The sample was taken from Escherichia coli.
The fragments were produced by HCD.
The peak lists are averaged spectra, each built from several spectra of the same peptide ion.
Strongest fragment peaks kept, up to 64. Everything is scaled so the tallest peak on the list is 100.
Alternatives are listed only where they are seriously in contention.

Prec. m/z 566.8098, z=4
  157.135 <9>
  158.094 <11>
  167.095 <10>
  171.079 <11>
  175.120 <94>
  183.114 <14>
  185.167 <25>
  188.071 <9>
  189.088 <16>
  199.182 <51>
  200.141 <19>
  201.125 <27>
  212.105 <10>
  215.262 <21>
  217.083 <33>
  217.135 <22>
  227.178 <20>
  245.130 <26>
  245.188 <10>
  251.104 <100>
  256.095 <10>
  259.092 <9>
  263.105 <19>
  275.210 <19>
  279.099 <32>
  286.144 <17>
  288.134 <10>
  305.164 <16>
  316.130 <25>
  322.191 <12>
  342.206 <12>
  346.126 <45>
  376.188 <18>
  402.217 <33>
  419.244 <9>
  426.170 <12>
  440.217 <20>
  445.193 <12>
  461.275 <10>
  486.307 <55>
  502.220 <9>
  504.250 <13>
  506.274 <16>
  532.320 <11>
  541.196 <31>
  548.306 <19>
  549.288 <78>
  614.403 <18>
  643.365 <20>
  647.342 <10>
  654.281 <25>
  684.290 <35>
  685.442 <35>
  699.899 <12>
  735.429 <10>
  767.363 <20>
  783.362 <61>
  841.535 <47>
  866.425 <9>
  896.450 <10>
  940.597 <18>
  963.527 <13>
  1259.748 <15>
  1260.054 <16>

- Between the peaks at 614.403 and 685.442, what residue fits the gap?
  Here the gap is 71.039, a match for alanine (A) with its residue mass of 71.037.

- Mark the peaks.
  275.210 y2 +KK, 486.307 y4 +PN, 614.403 y5 +K, 685.442 y6 +A, 841.535 y8 +GV, 940.597 y9 +V, 643.365 y12++ +SEE, 699.899 y13++ +I, 279.099 b2 +DY, 426.170 b3 +F, 541.196 b4 +D, 654.281 b5 +L, 767.363 b6 +L, 866.425 b7 +V, 251.104 a2, 286.144 int. EVG, 342.206 int. DLL, 346.126 int. SEE, 376.188 int. FDL, 445.193 int. SEEV

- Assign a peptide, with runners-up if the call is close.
  DYFDLLVISEEVGVAKPNKK
Reliability: 0.99
Other contenders: n/a

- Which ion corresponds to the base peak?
  The ion observed at m/z 251.104 is a2. It represents the first 2 residues (DY), charge 1+, minus CO.

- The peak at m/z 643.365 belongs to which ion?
  For m/z 643.365, the assignment is y12++: the last 12 residues (SEEVGVAKPNKK), charge 2+.